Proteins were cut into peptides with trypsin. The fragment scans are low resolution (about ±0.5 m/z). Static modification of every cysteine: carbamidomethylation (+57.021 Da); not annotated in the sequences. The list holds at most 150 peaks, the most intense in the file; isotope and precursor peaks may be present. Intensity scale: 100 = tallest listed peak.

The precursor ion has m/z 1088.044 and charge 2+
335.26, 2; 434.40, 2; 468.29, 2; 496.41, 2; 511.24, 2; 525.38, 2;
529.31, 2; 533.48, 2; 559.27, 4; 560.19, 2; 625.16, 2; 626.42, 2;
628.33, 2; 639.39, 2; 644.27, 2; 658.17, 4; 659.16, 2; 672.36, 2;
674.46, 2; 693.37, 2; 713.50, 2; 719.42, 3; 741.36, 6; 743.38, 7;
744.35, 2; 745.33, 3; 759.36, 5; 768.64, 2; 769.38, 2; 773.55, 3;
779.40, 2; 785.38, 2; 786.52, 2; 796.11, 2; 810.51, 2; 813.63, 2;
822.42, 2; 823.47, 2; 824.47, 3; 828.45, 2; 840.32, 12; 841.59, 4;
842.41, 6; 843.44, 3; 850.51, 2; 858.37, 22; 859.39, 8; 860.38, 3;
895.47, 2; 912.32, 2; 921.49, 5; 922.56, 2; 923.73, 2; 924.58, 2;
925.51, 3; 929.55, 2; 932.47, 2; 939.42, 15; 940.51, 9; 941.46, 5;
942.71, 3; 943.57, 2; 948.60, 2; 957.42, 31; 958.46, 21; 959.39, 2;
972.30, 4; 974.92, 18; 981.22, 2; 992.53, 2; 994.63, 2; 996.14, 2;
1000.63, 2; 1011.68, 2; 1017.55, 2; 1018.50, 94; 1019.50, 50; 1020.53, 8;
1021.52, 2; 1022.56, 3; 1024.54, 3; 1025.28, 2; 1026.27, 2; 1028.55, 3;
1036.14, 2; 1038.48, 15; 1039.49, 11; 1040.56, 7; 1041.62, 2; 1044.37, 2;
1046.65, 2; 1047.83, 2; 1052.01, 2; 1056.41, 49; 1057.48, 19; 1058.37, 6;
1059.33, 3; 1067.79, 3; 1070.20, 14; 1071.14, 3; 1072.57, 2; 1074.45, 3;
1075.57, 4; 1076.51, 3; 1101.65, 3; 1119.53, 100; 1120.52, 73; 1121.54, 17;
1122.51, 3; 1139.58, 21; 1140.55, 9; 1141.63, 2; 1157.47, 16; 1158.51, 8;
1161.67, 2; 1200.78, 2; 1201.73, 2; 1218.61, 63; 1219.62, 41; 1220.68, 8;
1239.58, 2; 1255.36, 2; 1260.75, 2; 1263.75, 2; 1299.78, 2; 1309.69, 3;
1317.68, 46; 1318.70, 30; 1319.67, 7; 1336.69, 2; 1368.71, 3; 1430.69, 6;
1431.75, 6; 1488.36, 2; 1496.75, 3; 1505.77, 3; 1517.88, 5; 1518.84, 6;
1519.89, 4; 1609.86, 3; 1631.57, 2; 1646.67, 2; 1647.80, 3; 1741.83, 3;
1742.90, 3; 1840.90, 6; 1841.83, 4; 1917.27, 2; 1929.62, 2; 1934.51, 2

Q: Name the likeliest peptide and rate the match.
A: {"VDAGGEESLVVTPSDWVVSTK": 0.99}

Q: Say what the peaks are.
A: 529.31 (b_6), 658.17 (b_7), 659.16 (b_7 isotope), 719.42 (y_6), 745.33 (b_8), 759.36 (y_14 2+), 840.32 (b_9-H2O), 858.37 (b_9), 859.39 (b_9 isotope), 921.49 (y_8), 922.56 (y_8 isotope), 939.42 (b_10-H2O), 940.51 (b_10-H2O isotope), 957.42 (b_10), 958.46 (b_10 isotope), 1018.50 (y_9), 1019.50 (y_9 isotope), 1038.48 (b_11-H2O or y_20 2+), 1056.41 (b_11), 1057.48 (b_11 isotope), 1119.53 (y_10), 1120.52 (y_10 isotope), 1139.58 (b_12-H2O), 1140.55 (b_12-H2O isotope), 1157.47 (b_12), 1158.51 (b_12 isotope), 1218.61 (y_11), 1219.62 (y_11 isotope), 1317.68 (y_12), 1318.70 (y_12 isotope), 1430.69 (y_13), 1431.75 (y_13 isotope), 1517.88 (y_14), 1518.84 (y_14 isotope), 1741.83 (b_17), 1742.90 (b_17 isotope), 1840.90 (b_18), 1841.83 (b_18 isotope)